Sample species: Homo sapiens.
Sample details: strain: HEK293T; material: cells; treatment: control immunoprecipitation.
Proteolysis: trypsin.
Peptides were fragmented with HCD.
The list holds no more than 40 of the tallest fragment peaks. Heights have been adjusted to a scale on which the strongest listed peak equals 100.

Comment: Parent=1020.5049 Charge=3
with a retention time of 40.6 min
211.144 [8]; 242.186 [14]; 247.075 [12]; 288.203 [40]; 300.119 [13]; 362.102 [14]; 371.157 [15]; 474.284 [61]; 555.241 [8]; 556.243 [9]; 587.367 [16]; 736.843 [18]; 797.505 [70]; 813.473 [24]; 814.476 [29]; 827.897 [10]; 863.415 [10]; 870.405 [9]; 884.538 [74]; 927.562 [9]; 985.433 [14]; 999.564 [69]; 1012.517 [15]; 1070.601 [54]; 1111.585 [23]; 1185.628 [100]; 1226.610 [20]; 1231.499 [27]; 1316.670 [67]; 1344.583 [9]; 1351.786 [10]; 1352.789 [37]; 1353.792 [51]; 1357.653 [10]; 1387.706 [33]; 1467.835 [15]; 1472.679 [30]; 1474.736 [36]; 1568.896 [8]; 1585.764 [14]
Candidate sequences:
1. KIPLMNGEEVDMDLSAMDADSPLLWIR (0.99)
Monoisotopic mass: 3058.4814 Da
Precursor mass error: +3.8 ppm
Source protein: Transcription initiation factor TFIID subunit 2 (TAF2, Q6P1X5)
Assignments: 211.144 int. IP, 242.186 b(2)+, 247.075 int. DM, 288.203 y(2)+, 300.119 int. DSP, 362.102 int. DMD, 371.157 int. ADSP, 474.284 y(3)+, 587.367 y(4)+, 736.843 b(13)++, 797.505 y(6)+, 827.897 b(15)-H2O++, 863.415 b(16)-H2O++, 884.538 y(7)+, 999.564 y(8)+, 1012.517 b(9)+, 1070.601 y(9)+, 1111.585 b(10)+, 1185.628 y(10)+, 1226.610 b(11)+, 1316.670 y(11)+, 1357.653 b(12)+, 1387.706 y(12)+, 1472.679 b(13)+, 1474.736 y(13)+, 1585.764 b(14)+